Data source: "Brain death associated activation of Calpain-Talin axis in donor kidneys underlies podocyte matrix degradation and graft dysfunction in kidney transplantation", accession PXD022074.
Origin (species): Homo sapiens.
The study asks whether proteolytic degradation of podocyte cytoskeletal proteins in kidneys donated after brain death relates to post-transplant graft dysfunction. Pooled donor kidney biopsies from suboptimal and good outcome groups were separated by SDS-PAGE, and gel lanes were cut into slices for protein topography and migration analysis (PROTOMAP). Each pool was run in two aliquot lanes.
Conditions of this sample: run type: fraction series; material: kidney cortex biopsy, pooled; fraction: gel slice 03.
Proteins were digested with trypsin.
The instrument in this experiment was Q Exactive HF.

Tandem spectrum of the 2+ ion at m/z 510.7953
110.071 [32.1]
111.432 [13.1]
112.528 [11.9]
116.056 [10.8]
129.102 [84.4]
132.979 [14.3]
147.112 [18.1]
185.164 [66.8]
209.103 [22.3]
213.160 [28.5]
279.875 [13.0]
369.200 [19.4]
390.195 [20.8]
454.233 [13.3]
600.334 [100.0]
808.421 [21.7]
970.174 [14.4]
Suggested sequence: IVAHPLNEK (0.99)
Mods: none | Theoretical neutral mass: 1019.5764 Da | Precursor mass error: -0.3 ppm | Explained intensity: 82% | Cleavages seen: 5 of 8 | Protein's organism: Homo sapiens | Stretches of unproven order: I1-V2, P5-L6, N7-E8
Fragment matches:
600.33 y5
129.10 y1-18
185.16 a2
110.07 H immonium
213.16 b2
209.10 internal-AH
808.42 y7
390.20 y3
369.20 y6^2
147.11 y1